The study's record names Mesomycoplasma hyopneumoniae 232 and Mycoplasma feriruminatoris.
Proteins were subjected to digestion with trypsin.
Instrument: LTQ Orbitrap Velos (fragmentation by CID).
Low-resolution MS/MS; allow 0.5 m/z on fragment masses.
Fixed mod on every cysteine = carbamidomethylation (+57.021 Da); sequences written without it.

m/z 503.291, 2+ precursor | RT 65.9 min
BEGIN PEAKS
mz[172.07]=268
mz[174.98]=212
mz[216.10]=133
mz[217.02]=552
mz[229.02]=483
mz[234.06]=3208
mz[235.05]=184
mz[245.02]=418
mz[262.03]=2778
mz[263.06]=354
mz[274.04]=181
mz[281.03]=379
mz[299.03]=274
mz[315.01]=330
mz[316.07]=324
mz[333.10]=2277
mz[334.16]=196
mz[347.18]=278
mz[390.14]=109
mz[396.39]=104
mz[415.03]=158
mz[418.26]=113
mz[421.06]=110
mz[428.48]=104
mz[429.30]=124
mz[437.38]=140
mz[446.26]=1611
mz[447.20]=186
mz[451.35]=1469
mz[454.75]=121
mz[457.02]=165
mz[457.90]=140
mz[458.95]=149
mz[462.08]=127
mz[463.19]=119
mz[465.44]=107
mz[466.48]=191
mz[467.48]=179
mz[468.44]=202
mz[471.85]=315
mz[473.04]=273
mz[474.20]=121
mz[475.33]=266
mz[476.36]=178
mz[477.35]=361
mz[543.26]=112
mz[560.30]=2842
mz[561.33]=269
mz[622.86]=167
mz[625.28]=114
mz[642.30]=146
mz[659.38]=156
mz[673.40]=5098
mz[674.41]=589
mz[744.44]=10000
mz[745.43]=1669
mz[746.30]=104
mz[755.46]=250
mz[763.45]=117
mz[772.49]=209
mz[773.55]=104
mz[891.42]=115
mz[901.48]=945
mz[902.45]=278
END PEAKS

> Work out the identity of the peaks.
347.18,y3 +ISK
560.30,y5 +NV
673.40,y6 +I
744.44,y7 +A
262.03,b2 +NF
333.10,b3 +A
772.49,b7
217.02,y2-NH3
245.02,b2-NH3
315.01,b3-H2O
755.46,b7-NH3
234.06,y2 or a2
446.26,y4 or b4
561.33,y5 isotope
674.41,y6 isotope
745.43,y7 isotope
773.55,b7 isotope

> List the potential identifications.
* NFAINVISK | 99%

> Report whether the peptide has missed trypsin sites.
None present.